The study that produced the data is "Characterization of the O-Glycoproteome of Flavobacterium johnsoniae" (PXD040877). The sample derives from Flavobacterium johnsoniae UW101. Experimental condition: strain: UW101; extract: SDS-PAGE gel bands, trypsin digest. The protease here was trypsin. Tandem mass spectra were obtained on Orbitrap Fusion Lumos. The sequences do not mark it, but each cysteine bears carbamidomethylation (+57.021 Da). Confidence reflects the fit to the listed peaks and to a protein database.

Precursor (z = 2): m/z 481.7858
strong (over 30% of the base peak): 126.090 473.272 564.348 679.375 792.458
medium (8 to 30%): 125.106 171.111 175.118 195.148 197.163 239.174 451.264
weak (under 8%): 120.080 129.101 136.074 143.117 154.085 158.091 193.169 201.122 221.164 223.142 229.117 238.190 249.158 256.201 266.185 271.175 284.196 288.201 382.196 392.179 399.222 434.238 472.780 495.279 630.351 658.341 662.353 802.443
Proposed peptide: (+42.01)-KLDIYLR
Confidence: fairly confident
Formula: C45H75N11O12 | Calculated mass: 961.5597 Da | Precursor mass error: -2.7 ppm | Backbone bonds with an ion: 6 of 6 | Source protein: TonB-dependent receptor, plug (Fjoh_1490, A5FJU2) | Residues: 826-832 | Measured neutral mass: 961.557 Da | Order not shown by the fragments: none
Ion assignments:
679.375  y_5
792.458  y_6
473.272  p-NH3++
564.348  y_4
175.118  y_1
171.111  b_1
451.264  y_3
136.074  imm. Y
271.175  y_2-NH3
399.222  b_3
434.238  y_3-NH3
382.196  b_3-NH3
392.179  int. DIY
256.201  a_2
495.279  b_4-NH3
143.117  a_1
288.201  y_2
158.091  y_1-NH3
658.341  b_5-NH3
266.185  b_2-H2O
201.122  int. LD-CO
284.196  b_2
472.780  p-H2O++
229.117  int. LD
662.353  y_5-NH3